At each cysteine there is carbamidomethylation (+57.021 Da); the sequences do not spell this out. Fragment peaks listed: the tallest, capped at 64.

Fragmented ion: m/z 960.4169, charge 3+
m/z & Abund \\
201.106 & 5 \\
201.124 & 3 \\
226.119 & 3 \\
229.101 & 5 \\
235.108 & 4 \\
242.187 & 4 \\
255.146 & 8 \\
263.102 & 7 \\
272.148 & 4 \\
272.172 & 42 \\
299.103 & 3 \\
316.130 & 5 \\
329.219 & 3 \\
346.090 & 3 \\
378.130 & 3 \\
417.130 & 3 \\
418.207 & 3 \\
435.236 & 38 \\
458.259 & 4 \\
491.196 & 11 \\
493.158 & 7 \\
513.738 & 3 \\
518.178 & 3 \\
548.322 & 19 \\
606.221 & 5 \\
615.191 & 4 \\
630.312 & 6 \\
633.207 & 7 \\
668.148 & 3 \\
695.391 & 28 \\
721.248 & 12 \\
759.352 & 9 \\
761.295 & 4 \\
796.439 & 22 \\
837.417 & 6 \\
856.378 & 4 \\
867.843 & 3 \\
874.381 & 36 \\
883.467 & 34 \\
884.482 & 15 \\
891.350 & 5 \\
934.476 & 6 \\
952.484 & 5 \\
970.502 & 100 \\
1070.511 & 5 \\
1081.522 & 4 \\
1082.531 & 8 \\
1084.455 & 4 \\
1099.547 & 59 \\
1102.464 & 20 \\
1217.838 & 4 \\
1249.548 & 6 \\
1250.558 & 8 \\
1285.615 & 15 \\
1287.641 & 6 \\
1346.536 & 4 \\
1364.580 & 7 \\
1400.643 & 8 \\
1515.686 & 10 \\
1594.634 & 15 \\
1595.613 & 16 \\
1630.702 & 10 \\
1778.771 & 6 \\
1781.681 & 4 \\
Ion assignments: 272.172 y2, 435.236 y3, 548.322 y4, 695.391 y5, 796.439 y6, 883.467 y7, 970.502 y8, 1099.547 y9, 1285.615 y10, 1400.643 y11, 1515.686 y12, 1630.702 y13, 242.187 b2, 329.219 b3, 458.259 b4, 630.312 b6, 759.352 b7, 874.381 b8, 1102.464 b10, 1249.548 b11, 1364.580 b12, 1594.634 b14, 255.146 y2-NH3, 418.207 y3-NH3, 952.484 y8-H2O, 1081.522 y9-H2O, 1082.531 y9-NH3, 856.378 b8-H2O, 1084.455 b10-H2O, 201.106 int. PM-CO, 229.101 int. PM, 235.108 int. FD-CO, 263.102 int. FD, 316.130 int. WE, 346.090 int. DDD, 378.130 int. FDD, 417.130 int. GDED, 491.196 int. DPMF, 493.158 int. FDDD, 606.221 int. PMFDD, 721.248 int. PMFDDD, 1250.558 b11 13C
Matches:
- LKSEGDEDPMFDDDWESSTFLYPR, probability 0.99
PTMs: none | Elemental formula: C127H179N29O46S | Precursor mass error: +0.3 ppm | Explained intensity: 84% | Bonds covered: 19 of 23 | Measured neutral mass: 2878.229 Da | Stretches of unproven order: L1-K2, G5-D6, P9-M10, P23-R24

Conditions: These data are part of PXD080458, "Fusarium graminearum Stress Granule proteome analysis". Species of origin: Fusarium graminearum. Sample details: extract: stress granule-enriched fraction. Digestion was done with trypsin. The spectra were recorded on Q Exactive.